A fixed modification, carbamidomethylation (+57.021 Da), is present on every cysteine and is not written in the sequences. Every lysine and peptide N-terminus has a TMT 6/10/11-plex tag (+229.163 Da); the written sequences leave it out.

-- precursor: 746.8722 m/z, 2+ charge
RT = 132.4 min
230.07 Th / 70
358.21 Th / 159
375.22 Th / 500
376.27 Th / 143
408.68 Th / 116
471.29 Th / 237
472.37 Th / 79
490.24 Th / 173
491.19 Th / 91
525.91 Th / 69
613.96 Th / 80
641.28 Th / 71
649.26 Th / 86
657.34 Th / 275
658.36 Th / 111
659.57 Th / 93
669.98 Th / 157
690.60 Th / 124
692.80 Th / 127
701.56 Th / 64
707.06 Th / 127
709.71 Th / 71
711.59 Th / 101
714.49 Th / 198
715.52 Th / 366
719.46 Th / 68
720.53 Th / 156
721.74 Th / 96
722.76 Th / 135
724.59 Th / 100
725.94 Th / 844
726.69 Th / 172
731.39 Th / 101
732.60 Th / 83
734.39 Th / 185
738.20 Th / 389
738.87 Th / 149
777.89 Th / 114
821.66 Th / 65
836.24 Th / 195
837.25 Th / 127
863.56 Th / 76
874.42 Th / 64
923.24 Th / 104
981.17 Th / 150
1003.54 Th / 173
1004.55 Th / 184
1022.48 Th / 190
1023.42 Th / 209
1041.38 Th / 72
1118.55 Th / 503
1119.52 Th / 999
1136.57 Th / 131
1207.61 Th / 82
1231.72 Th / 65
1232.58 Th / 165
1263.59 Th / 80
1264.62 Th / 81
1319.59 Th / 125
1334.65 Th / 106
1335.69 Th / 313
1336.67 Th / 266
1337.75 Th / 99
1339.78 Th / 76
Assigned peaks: b2 (358.21), y3 (375.22), y3 iso1 (376.27), b3 (471.29), b3 iso1 (472.37), y4 (490.24), b4 (657.34), b4 iso1 (658.36), b5 (714.49), precursor-H2O++ (738.20), y7 (836.24), y7 iso1 (837.25), b6 (874.42), b7 (1003.54), y8 (1022.48), b8 (1118.55), b9 (1231.72)
Best match: GALWGCEDISR
Estimated confidence: high
Elemental formula: C61[13C]4H102N17[15N]O20S
Error: -3.0 ppm
Explained intensity: 33%
Backbone bonds with an ion: 8 of 10
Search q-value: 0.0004
Neutral mass: 1491.730 Da

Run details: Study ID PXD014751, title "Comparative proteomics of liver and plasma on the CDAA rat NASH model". The sample material stems from Rattus norvegicus. Sample conditions: strain: Han Wistar (RjHan:WI); time: 12 weeks on diet; diet: CDAA and CSAA animals mixed in one TMT plex. The enzyme used for digestion was trypsin. Instrument used: Orbitrap Fusion Lumos. Fragmentation used: CID. Fragment tolerance: 0.5 m/z.